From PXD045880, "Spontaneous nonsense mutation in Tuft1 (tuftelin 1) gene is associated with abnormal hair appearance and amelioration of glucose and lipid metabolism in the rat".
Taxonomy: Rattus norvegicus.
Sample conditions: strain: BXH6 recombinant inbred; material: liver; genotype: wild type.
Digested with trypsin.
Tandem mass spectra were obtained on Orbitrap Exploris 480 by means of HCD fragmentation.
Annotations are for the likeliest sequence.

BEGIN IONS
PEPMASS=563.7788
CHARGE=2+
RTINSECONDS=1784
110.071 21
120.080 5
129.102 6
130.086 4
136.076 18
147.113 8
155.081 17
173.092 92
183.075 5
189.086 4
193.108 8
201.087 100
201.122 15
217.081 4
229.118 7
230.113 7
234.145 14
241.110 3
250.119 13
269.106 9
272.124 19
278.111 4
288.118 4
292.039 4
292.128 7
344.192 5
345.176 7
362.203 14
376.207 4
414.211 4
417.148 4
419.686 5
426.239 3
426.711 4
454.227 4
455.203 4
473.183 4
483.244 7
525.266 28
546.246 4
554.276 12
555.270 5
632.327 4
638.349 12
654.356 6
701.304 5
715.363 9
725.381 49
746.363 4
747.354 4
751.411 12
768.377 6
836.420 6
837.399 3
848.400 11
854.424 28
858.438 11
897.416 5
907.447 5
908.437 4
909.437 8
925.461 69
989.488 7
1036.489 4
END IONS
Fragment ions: 147.113 = y1 +K, 234.145 = y2 +S, 362.203 = y3 +Q, 525.266 = y4 +Y, 638.349 = y5 +L, 725.381 = y6 +S, 854.424 = y7 +E, 925.461 = y8 +A, 201.087 = b2 +AE, 272.124 = b3 +A, 129.102 = y1-H2O, 130.086 = y1-NH3, 344.192 = y3-H2O, 345.176 = y3-NH3, 836.420 = y7-H2O, 837.399 = y7-NH3, 907.447 = y8-H2O, 908.437 = y8-NH3, 454.227 = y8-H2O^2, 1036.489 = y9-H2O, 183.075 = b2-H2O, 173.092 = a2, 189.086 = internal-ES-CO, 201.122 = internal-SL, 217.081 = internal-ES, 288.118 = internal-AES, 292.128 = internal-YQ, 136.076 = Y immonium, 909.437 = y8-NH3 13C
Top candidate: AEAESLYQSK isolated at M+1 (90%)
PTMs: none
Formula: C48H76N12O19
Calculated monoisotopic mass: 1124.5350 Da
Intensity explained: 70%
Precursor neutral mass: 1125.543 Da (M+1 peak)
Stretches of unproven order: A1-E2